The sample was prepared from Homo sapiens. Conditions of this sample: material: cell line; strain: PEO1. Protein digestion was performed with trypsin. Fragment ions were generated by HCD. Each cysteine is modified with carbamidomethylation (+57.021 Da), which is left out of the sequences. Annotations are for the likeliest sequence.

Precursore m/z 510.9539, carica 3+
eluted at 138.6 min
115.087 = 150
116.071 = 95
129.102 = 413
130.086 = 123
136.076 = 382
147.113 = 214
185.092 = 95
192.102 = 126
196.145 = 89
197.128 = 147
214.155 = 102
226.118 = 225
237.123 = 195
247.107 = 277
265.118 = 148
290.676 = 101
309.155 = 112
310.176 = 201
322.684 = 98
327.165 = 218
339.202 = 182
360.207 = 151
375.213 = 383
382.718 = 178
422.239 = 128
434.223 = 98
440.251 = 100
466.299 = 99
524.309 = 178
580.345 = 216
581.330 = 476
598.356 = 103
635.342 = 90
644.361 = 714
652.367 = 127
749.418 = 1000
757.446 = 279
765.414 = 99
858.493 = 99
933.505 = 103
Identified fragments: y1 147.113, y2 310.176, y4 524.309, y5 652.367, y6 749.418, y6^2 375.213, y8 933.505, b5 598.356, b8^2 440.251, y1-18 129.102, y1-17 130.086, y5-17 635.342, b4-17 466.299, b5-18 580.345, b5-17 581.330, b5-18^2 290.676, b6-18^2 339.202, b7-17 765.414, b7-18^2 382.718, a2 214.155, internal PS 185.092, internal PQ 226.118, internal PQT-18 309.155, internal PQT 327.165, imm(Y) 136.076
ID: QIKLDPSPQTIYK
Assignment confidence: near certain, 99%
Modifications: none; Monoisotopic mass: 1529.8453 Da; Precursor error: -3.6 ppm; Explained intensity: 66%; Observed mass: 1529.840 Da; Order not fixed by the main ion series: Q1-D5, P6-S7, T10-I11